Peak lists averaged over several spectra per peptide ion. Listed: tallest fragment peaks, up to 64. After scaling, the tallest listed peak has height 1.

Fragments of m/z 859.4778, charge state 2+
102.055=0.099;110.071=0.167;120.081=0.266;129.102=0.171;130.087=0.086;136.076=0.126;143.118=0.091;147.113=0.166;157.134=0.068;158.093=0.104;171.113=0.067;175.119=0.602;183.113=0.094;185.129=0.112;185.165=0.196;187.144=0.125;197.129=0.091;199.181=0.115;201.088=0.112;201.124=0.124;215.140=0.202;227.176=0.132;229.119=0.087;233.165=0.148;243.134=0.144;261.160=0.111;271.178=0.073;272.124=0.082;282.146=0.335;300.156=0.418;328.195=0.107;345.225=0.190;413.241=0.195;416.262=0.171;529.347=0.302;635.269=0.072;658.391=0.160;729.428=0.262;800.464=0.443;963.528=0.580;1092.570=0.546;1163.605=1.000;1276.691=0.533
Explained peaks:
175.119	y1
345.225	y3
416.262	y4
529.347	y5
658.391	y6
729.428	y7
800.464	y8
963.528	y9
1092.570	y10
1163.605	y11
1276.691	y12
158.093	y1-17
271.178	y2-17
328.195	y3-17
143.118	int(GI-28)
157.134	int(LA-28)
171.113	int(GI)
185.129	int(LA)
187.144	int(TL-28)
197.129	int(TL-18)
199.181	int(LL-28)
201.088	int(AE)
215.140	int(TL)
227.176	int(LL)
243.134	int(EL)
272.124	int(AAE)
102.055	immonium E
136.076	immonium Y
Best candidate: LNTLLAEYAAELAGIR - strong, 90% / LTNLLAEYAAELAGIR - very weak, 5%
The order of two neighbouring residues is in doubt.
Modified residues: none; Chemical formula: C77H128N20O24; Calculated monoisotopic mass: 1716.9410 Da; Bonds covered: 11 of 15

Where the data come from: Species sampled: Escherichia coli. Ions fragmented via HCD.